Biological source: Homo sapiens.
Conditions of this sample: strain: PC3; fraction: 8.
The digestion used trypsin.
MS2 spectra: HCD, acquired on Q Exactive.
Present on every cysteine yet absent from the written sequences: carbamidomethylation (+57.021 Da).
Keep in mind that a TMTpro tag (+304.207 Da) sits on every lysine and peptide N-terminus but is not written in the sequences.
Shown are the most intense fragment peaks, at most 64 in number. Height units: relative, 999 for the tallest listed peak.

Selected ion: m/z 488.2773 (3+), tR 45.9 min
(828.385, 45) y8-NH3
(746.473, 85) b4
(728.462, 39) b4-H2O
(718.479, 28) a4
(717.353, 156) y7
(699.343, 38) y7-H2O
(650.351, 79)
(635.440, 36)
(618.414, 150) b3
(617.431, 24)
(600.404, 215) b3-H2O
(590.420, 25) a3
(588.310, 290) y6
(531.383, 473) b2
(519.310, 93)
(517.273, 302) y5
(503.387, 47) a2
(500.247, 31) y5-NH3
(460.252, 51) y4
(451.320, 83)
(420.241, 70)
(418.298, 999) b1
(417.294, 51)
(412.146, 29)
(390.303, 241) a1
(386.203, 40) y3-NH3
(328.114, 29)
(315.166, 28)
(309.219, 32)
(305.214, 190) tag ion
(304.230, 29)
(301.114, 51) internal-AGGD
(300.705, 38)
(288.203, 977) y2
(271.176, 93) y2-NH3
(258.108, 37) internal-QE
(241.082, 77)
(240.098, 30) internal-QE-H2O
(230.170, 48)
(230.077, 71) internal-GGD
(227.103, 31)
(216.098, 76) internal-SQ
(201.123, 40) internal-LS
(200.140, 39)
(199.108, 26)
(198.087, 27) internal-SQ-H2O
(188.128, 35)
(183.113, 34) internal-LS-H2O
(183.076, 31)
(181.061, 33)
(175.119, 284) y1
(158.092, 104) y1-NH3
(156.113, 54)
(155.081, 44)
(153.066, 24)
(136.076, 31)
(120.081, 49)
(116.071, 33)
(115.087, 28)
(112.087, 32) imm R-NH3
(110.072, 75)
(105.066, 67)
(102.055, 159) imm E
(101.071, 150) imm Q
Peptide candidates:
#1 LLSQEAGGDLR (confidence 0.99)
Formula: C56[13C]7H108N16[15N]2O21
Calculated monoisotopic mass: 1461.8112 Da
Precursor error: -0.8 ppm
Intensity explained: 81%
Bond coverage: 9 of 10
Peptide ends: one end was not made by the enzyme
Residues whose order the peaks leave open: G8-D9